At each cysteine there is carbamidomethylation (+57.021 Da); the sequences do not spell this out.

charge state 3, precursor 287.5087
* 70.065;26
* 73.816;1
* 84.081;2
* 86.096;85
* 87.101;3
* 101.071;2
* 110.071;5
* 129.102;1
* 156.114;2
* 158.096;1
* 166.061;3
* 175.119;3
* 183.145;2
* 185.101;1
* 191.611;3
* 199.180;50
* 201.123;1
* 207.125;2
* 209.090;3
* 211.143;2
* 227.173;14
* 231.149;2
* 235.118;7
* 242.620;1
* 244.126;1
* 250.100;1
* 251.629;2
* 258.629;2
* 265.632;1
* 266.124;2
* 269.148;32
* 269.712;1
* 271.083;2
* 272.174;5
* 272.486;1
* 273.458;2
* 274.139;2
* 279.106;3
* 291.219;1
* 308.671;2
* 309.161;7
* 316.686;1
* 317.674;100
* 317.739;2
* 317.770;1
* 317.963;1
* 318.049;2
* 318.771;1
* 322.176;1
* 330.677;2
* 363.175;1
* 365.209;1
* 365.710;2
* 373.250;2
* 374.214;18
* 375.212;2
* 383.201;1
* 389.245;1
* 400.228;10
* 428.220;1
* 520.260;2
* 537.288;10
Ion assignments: y1 (175.119); y2 (272.174); y3 (400.228); y4 (537.288); y4 2+ (269.148); y5 2+ (317.674); y6 2+ (374.214); b2 (227.173); b4 2+ (231.149); y3-NH3 (383.201); y4-NH3 (520.260); y5-NH3 2+ (309.161); y6-NH3 2+ (365.710); a2 (199.180); PH-CO internal (207.125); LP internal (211.143); PH internal (235.118); HQ internal (266.124); PHQ internal (363.175); immonium P (70.065); immonium L/I (86.096); immonium Q (101.071); immonium H (110.071); immonium L/I iso1 (87.101)
Interpretation: LLPHQPR
Reliability: 0.99
Chemical formula: C39H65N13O9
Error: +1.7 ppm
Bonds covered: 6 of 6
Precursor neutral mass: 859.504 Da
Order not shown by the fragments: none

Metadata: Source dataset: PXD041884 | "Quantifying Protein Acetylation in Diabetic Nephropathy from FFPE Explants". Sample species: Homo sapiens. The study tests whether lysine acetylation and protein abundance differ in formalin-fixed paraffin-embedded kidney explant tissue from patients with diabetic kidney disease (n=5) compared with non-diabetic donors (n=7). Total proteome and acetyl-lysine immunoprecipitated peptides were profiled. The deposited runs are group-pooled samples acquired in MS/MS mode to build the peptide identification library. Sample details: material: kidney explant tissue (formalin-fixed paraffin-embedded); clinical group: non-diabetic control. Protease used: trypsin. The instrument was 6550 iFunnel Q-TOF LC/MS, and the fragmentation method was CID.